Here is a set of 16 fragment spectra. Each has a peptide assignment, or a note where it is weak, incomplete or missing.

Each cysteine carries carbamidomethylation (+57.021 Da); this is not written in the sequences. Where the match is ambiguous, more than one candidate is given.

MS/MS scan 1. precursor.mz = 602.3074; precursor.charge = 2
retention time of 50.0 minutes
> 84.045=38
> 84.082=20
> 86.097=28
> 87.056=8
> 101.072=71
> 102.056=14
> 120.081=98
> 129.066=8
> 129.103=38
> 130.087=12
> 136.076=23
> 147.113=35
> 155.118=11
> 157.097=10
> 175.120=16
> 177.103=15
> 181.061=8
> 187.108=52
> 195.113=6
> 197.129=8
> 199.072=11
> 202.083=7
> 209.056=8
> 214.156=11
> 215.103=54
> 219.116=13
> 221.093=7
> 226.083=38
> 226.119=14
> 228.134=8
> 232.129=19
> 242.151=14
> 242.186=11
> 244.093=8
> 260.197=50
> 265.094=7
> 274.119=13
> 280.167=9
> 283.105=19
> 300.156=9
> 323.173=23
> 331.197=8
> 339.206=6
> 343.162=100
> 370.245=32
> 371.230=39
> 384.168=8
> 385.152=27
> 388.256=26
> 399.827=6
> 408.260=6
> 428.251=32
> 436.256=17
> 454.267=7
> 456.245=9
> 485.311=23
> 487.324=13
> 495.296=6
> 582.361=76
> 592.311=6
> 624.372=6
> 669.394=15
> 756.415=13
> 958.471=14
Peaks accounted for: 147.113 [y1] | 260.197 [y2] | 388.256 [y3] | 485.311 [y4] | 582.361 [y5] | 669.394 [y6] | 244.093 [b2] | 129.103 [y1-H2O] | 130.087 [y1-NH3] | 242.186 [y2-H2O] | 370.245 [y3-H2O] | 371.230 [y3-NH3] | 226.083 [b2-H2O] | 283.105 [b3-H2O] | 102.056 [a1] | 323.173 [int(PPQ)] | 436.256 [int(PPQI)] | 84.045 [E-H2O immonium] | 84.082 [K-NH3 immonium] | 86.097 [L/I immonium] | 87.056 [N immonium] | 101.072 [Q immonium] | 120.081 [F immonium]
Ranked matches: {"ENGFSSPPQIK": "99%"}
Modifications: none
Matched intensity: 54%
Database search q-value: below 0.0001
Species: Homo sapiens

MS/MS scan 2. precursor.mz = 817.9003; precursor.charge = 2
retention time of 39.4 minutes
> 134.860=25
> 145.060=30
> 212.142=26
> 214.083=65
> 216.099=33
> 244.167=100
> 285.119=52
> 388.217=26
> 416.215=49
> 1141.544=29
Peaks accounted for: 244.167 [y2] | 145.060 [b2] | 416.215 [b5] | 214.083 [b3-H2O] | 285.119 [b4-H2O] | 388.217 [a5] | 216.099 [int(QS)]
Ranked matches: {"SGSALLQSQSSTEDPK": "60%"}

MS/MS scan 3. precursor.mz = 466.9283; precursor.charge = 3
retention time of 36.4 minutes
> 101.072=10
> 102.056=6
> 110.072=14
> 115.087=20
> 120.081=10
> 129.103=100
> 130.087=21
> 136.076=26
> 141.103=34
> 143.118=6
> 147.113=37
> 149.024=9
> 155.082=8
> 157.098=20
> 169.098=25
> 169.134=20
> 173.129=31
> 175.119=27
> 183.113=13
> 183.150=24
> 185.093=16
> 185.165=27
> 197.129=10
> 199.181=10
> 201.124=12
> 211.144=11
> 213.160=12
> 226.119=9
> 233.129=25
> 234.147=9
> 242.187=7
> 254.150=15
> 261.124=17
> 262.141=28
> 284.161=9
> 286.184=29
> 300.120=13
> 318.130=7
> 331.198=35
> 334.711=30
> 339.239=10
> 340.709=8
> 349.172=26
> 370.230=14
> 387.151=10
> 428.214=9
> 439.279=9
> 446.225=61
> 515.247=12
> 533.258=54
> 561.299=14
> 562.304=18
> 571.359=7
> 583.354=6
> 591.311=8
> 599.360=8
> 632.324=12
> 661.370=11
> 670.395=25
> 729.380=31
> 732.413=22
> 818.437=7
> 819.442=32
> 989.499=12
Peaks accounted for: 147.113 [y1] | 262.141 [y2] | 349.172 [y3] | 446.225 [y4] | 533.258 [y5] | 632.324 [y6] | 729.380 [y7] | 989.499 [y9] | 169.098 [b2] | 670.395 [b6] | 129.103 [y1-H2O] | 130.087 [y1-NH3] | 428.214 [y4-H2O] | 515.247 [y5-H2O] | 197.129 [b4-NH3^2] | 141.103 [a2] | 284.161 [int(PVS)] | 300.120 [int(PSD)] | 339.239 [int(PLK)] | 387.151 [int(SPSD)] | 599.360 [int(PLKPY)] | 136.076 [Y immonium]
Ranked matches: {"APLKPYPVSPSDK": "99%"}
Modifications: none
Matched intensity: 47%
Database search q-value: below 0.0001
Species: Homo sapiens

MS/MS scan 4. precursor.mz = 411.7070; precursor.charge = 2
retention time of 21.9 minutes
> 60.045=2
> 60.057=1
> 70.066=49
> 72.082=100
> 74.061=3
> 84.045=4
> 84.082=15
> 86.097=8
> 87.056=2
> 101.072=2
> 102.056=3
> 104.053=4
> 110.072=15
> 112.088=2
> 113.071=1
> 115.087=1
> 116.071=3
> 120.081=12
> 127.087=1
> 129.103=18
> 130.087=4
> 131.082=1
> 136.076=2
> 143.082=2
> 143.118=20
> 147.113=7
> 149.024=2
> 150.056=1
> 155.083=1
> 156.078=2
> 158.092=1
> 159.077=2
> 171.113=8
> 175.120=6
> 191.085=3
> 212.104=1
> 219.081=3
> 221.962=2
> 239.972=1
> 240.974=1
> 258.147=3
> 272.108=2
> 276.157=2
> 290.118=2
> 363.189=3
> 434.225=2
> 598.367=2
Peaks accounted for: 147.113 [y1] | 276.157 [y2] | 363.189 [y3] | 434.225 [y4] | 171.113 [b2] | 258.147 [b3] | 129.103 [y1-H2O] | 130.087 [y1-NH3] | 143.118 [a2] | 131.082 [int(AS-CO)] | 159.077 [int(AS)] | 191.085 [int(SM-CO)] | 219.081 [int(SM)] | 272.108 [int(ASM-H2O)] | 290.118 [int(ASM)] | 60.045 [S immonium] | 72.082 [V immonium] | 84.045 [E-H2O immonium] | 84.082 [K-NH3 immonium] | 102.056 [E immonium] | 104.053 [M immonium]
Ranked matches: {"VASMASEK": "99%"}
Modifications: none
Matched intensity: 63%
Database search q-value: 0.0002
Species: Gallus gallus

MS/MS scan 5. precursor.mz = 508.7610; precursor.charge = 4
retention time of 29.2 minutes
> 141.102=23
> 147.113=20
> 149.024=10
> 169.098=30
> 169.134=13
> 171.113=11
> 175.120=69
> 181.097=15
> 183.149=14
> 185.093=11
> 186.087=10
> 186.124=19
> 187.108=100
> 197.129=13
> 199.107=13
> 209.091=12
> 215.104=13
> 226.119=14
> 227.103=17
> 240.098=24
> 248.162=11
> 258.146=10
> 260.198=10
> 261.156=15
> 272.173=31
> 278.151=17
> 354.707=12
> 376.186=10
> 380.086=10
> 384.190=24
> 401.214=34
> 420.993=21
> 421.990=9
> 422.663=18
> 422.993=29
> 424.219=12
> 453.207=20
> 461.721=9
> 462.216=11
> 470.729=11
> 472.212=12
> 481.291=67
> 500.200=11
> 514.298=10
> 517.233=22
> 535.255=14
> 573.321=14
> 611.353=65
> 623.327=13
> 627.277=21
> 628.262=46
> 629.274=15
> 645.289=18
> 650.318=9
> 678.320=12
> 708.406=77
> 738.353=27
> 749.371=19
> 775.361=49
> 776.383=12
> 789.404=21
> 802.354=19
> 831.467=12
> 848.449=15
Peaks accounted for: 175.120 [y1] | 401.214 [y3] | 514.298 [y4] | 611.353 [y5] | 708.406 [y6] | 354.707 [y6^2] | 517.233 [b4] | 645.289 [b5] | 470.729 [b8^2] | 384.190 [y3-NH3] | 500.200 [b4-NH3] | 627.277 [b5-H2O] | 628.262 [b5-NH3] | 461.721 [b8-H2O^2] | 462.216 [b8-NH3^2] | 424.219 [int(QPPT)]
Ranked matches: {"QNHHQPPTQQQPPLPER": "99%"}
Modifications: none
Matched intensity: 33%
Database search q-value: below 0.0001
Species: Homo sapiens

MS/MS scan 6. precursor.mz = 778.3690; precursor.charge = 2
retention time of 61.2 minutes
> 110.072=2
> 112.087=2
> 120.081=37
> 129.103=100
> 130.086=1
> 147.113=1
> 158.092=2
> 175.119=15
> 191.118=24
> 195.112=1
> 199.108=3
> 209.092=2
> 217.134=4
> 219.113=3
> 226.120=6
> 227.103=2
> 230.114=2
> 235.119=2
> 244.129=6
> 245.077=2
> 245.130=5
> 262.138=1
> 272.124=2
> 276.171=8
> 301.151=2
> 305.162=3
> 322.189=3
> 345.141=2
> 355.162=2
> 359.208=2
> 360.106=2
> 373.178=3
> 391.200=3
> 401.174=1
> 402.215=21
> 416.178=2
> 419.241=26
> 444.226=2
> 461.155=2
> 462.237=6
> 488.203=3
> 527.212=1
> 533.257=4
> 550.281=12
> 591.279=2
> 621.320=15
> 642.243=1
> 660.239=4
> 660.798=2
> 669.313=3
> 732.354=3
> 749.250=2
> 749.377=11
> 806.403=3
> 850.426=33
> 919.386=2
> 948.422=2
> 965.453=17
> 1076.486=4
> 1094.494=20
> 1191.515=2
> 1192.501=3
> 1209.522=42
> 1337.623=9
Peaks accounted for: 175.119 [y1] | 322.189 [y2] | 419.241 [y3] | 550.281 [y4] | 621.320 [y5] | 749.377 [y6] | 850.426 [y7] | 965.453 [y8] | 1094.494 [y9] | 1209.522 [y10] | 1337.623 [y11] | 669.313 [y11^2] | 219.113 [b2] | 462.237 [b4] | 591.279 [b5] | 158.092 [y1-NH3] | 305.162 [y2-NH3] | 402.215 [y3-NH3] | 533.257 [y4-NH3] | 732.354 [y6-NH3] | 948.422 [y8-NH3] | 1076.486 [y9-H2O] | 1191.515 [y10-H2O] | 1192.501 [y10-NH3] | 660.798 [y11-NH3^2] | 444.226 [b4-H2O] | 345.141 [b6-NH3^2] | 191.118 [a2] | 217.134 [int(PF-CO)] | 230.114 [int(TQ)] | 244.129 [int(KD)] | 245.077 [int(DE)] | 245.130 [int(PF)] | 276.171 [int(FK)] | 301.151 [int(TQA)] | 360.106 [int(DED)] | 391.200 [int(FKD)] | 416.178 [int(DTQA)] | 461.155 [int(DEDT)] | 488.203 [int(KDED)] | 112.087 [R-NH3 immonium] | 120.081 [F immonium]
Ranked matches: {"AFKDEDTQAMPFR": "99%"}
Modifications: none
Matched intensity: 72%
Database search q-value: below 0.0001
Species: Gallus gallus

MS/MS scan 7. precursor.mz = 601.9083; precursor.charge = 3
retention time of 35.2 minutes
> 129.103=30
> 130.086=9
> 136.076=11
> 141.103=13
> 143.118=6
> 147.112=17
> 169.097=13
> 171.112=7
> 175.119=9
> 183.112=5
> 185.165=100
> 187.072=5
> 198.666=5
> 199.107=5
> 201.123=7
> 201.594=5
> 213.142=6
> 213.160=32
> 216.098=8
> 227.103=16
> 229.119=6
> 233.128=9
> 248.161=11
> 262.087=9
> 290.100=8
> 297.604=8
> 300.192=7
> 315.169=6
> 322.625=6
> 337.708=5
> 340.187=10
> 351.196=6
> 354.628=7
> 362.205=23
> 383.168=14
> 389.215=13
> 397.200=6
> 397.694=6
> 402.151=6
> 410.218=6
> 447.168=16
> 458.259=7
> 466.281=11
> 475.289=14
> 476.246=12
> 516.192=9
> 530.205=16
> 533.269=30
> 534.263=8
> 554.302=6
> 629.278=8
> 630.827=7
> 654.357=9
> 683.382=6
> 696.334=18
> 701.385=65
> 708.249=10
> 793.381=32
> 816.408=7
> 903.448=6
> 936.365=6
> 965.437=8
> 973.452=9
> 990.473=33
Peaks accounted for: 147.112 [y1] | 389.215 [y4] | 476.246 [y5] | 533.269 [y6] | 696.334 [y7] | 793.381 [y8] | 397.200 [y8^2] | 965.437 [y10] | 262.087 [b3] | 447.168 [b6] | 708.249 [b8] | 129.103 [y1-H2O] | 130.086 [y1-NH3] | 315.169 [y3-NH3] | 383.168 [b6-CH4SO] | 530.205 [b7-CH4SO] | 136.076 [Y immonium]
Ranked matches: {"M[+15.9949]GGGGAM[+15.9949]NMGDPYGSGGQK": "85%"}
Modifications: oxidation on M1 and oxidation on M7
Matched intensity: 31%
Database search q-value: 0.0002
Species: Homo sapiens

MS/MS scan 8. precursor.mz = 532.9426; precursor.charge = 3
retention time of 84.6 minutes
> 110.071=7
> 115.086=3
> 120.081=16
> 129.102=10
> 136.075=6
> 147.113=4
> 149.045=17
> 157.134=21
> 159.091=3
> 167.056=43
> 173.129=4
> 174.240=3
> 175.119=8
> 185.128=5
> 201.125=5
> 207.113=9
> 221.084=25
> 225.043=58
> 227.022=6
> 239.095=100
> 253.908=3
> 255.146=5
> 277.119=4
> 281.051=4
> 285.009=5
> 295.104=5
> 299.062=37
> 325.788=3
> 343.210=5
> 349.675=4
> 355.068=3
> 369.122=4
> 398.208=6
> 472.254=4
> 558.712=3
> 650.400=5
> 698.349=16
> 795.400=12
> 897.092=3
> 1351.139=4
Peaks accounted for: 175.119 [y1] | 343.210 [y3] | 472.254 [y4] | 698.349 [y6] | 349.675 [y6^2] | 795.400 [y7] | 398.208 [y7^2] | 185.128 [b2] | 255.146 [y2-NH3] | 157.134 [a2] | 120.081 [F immonium]
Ranked matches: {"AIEFLNNPPEEAPR": "90%"}
Modifications: none
Matched intensity: 21%
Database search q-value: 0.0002
Species: Homo sapiens

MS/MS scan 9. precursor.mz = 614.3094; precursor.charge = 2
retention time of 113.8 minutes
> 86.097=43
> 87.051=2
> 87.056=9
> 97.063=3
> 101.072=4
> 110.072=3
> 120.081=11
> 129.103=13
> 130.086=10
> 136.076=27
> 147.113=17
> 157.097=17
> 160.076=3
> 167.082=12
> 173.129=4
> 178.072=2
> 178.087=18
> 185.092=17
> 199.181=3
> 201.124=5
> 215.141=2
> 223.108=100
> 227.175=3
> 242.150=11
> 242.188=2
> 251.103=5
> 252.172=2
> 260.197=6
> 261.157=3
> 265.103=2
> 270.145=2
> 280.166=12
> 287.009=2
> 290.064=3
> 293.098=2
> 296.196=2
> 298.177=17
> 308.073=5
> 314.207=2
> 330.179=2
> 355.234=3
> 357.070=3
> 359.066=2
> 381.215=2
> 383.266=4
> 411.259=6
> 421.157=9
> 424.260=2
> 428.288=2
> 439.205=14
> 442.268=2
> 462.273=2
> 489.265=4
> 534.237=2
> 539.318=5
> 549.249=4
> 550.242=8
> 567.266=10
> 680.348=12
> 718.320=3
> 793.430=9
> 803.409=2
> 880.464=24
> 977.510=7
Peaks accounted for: 147.113 [y1] | 261.157 [y2] | 793.430 [y7] | 880.464 [y8] | 977.510 [y9] | 489.265 [y9^2] | 251.103 [b2] | 129.103 [y1-H2O] | 130.086 [y1-NH3] | 223.108 [a2] | 157.097 [int(SP-CO)] | 167.082 [int(SP-H2O)] | 173.129 [int(SL-CO)] | 185.092 [int(SP)] | 201.124 [int(SL)] | 86.097 [L/I immonium] | 87.056 [N immonium] | 136.076 [Y immonium]
Ranked matches: {"YSPSM[+15.9949]KSLGNK": "99%"}
Modifications: oxidation on M5
Matched intensity: 60%
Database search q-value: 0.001
Species: Homo sapiens

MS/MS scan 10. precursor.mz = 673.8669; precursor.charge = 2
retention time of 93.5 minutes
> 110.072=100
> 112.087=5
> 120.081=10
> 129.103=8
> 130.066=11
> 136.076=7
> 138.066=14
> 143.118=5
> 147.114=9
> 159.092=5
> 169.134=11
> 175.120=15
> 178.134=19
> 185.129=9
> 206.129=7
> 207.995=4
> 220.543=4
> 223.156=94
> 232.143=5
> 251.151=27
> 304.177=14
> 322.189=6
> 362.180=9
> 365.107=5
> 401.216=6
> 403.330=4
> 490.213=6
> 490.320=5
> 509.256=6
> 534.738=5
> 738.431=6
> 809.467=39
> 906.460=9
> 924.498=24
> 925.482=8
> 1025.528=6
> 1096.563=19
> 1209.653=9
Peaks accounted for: 175.120 [y1] | 1096.563 [y10] | 1209.653 [y11] | 251.151 [b2] | 322.189 [b3] | 1025.528 [b10] | 304.177 [b3-H2O] | 223.156 [a2] | 185.129 [int(LA)] | 110.072 [H immonium] | 112.087 [R-NH3 immonium] | 120.081 [F immonium]
Ranked matches: {"HLAAHQGGRPFR": "90%"}
Modifications: none
Matched intensity: 56%
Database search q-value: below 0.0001
Species: Homo sapiens

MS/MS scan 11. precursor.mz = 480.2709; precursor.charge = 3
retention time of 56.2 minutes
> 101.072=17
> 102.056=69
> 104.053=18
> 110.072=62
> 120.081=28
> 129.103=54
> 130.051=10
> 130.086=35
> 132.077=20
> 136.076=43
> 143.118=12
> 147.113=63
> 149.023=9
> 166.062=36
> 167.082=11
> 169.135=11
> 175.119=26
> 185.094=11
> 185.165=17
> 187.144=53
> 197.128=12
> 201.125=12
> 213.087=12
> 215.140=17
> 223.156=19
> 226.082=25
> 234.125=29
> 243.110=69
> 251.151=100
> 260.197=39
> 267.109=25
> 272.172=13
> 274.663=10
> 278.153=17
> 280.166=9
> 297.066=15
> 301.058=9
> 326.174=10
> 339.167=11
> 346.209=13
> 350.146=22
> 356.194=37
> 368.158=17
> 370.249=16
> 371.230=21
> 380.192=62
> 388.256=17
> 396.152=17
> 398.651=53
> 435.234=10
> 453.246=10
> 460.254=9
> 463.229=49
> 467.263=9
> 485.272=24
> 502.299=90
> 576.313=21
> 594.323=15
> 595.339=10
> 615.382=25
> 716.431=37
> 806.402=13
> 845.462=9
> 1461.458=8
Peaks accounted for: 147.113 [y1] | 260.197 [y2] | 388.256 [y3] | 502.299 [y4] | 615.382 [y5] | 716.431 [y6] | 251.151 [b2] | 380.192 [b3] | 594.323 [b5] | 129.103 [y1-H2O] | 130.086 [y1-NH3] | 371.230 [y3-NH3] | 485.272 [y4-NH3] | 463.229 [b4-H2O] | 576.313 [b5-H2O] | 806.402 [b7-H2O] | 223.156 [a2] | 187.144 [int(TI-CO)] | 197.128 [int(TI-H2O)] | 215.140 [int(TI)] | 243.110 [int(NQ)] | 267.109 [int(HE)] | 350.146 [int(HET-H2O)] | 356.194 [int(INQ)] | 368.158 [int(HET)] | 101.072 [Q immonium] | 102.056 [E immonium] | 110.072 [H immonium]
Ranked matches: {"IHETIETINQLK": "99%"}
Modifications: none
Matched intensity: 65%
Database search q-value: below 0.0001
Species: Homo sapiens

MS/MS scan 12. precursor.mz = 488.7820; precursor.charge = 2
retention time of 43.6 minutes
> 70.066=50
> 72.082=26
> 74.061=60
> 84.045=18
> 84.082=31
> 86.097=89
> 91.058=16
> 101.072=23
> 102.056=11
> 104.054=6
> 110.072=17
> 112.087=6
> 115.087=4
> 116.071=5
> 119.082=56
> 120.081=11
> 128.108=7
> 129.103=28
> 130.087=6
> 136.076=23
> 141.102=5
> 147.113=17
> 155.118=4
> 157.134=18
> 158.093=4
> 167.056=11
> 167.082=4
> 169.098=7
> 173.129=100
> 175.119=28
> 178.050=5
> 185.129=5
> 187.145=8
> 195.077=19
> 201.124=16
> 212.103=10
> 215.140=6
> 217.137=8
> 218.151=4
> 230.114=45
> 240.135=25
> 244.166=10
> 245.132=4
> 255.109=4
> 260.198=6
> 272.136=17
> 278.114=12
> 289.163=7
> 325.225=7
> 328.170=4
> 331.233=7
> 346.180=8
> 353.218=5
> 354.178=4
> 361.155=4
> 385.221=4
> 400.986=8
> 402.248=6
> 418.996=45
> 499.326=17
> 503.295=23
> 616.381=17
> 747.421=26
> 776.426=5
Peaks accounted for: 147.113 [y1] | 260.198 [y2] | 331.233 [y3] | 499.326 [y5] | 776.426 [y7] | 201.124 [b2] | 129.103 [y1-H2O] | 130.087 [y1-NH3] | 346.180 [b3-H2O] | 74.061 [a1] | 173.129 [a2] | 240.135 [int(PAA)] | 353.218 [int(PAAL)] | 354.178 [int(NPAA)] | 70.066 [P immonium] | 72.082 [V immonium] | 84.082 [K-NH3 immonium] | 86.097 [L/I immonium] | 136.076 [Y immonium]
Ranked matches: {"TVYNPAALK": "98%"}
Modifications: none
Matched intensity: 48%
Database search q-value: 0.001
Species: Homo sapiens

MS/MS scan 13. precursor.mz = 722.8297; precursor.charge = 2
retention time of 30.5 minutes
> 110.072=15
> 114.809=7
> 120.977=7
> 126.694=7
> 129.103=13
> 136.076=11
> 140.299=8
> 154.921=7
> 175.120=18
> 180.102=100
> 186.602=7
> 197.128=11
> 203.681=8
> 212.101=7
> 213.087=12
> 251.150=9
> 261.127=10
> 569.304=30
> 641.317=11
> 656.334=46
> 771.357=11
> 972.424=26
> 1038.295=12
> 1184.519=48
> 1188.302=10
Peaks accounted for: 175.120 [y1] | 569.304 [y5] | 656.334 [y6] | 771.357 [y7] | 972.424 [y9] | 1184.519 [y11] | 261.127 [b2] | 197.128 [b2-CH4SO] | 213.087 [int(PD)]
Ranked matches: {"IM[+15.9949]PDSNDSPPAER": "99%"}
Modifications: oxidation on M2
Matched intensity: 47%
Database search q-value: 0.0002
Species: Homo sapiens

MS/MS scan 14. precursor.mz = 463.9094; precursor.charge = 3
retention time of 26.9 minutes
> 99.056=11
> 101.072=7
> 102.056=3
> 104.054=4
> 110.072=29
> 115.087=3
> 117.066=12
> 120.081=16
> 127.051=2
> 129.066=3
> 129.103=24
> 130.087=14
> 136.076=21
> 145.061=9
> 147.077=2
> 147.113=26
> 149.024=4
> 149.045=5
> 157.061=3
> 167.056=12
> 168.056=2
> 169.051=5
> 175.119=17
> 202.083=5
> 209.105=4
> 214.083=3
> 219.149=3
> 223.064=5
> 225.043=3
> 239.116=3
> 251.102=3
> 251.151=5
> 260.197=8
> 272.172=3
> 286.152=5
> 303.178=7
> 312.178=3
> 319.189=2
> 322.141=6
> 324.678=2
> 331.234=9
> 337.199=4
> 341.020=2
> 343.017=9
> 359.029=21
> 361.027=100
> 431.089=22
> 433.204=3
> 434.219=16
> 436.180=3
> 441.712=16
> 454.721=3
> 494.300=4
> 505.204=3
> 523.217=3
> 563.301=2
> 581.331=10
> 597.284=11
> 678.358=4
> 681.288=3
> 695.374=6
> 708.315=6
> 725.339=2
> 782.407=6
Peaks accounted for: 175.119 [y1] | 303.178 [y2] | 434.219 [y3] | 597.284 [y4] | 725.339 [y5] | 337.199 [b3] | 286.152 [y2-NH3] | 708.315 [y5-NH3] | 319.189 [b3-H2O] | 324.678 [b6-NH3^2] | 101.072 [Q immonium] | 104.054 [M immonium] | 110.072 [H immonium] | 136.076 [Y immonium]
Ranked matches: {"KAHLTNQYMQR": "99%"}
Modifications: none
Matched intensity: 23%
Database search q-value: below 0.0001
Species: Homo sapiens

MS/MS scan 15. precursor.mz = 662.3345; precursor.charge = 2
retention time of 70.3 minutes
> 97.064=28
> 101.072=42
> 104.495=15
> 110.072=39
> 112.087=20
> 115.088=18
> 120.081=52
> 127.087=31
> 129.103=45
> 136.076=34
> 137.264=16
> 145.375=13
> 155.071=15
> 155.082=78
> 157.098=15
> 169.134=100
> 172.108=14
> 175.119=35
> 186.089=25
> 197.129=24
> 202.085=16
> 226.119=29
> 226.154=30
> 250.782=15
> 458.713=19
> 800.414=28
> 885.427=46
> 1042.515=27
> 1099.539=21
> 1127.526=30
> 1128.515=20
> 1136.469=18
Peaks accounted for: no assignments
Ranked matches: no reliable match

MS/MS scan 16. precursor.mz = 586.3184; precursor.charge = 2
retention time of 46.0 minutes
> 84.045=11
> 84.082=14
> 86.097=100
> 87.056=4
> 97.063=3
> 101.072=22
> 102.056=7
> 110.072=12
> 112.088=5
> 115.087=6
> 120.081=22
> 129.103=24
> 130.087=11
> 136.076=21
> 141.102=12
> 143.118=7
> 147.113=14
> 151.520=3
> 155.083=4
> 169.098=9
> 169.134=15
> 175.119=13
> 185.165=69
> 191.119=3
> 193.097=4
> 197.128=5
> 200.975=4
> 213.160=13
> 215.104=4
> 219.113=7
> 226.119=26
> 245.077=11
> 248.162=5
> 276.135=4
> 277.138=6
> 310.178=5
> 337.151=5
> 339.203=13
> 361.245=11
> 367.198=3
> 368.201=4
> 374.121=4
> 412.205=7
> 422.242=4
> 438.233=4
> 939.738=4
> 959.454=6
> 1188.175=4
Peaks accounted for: 147.113 [y1] | 248.162 [y2] | 361.245 [y3] | 213.160 [b2] | 129.103 [y1-H2O] | 130.087 [y1-NH3] | 310.178 [b3-H2O] | 185.165 [a2] | 215.104 [int(VD)] | 226.119 [int(PQ)] | 245.077 [int(DE)] | 339.203 [int(PQL)] | 374.121 [int(DEE)] | 84.045 [E-H2O immonium] | 84.082 [K-NH3 immonium] | 86.097 [L/I immonium] | 101.072 [Q immonium] | 102.056 [E immonium]
Ranked matches: {"LVDEEPQLTK": "60%"}

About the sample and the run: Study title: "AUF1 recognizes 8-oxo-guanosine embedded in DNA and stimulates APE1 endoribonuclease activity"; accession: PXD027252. The biological material was derived from Homo sapiens. Proteolytic enzyme: trypsin. The spectra come from Q Exactive, and fragmentation was by HCD.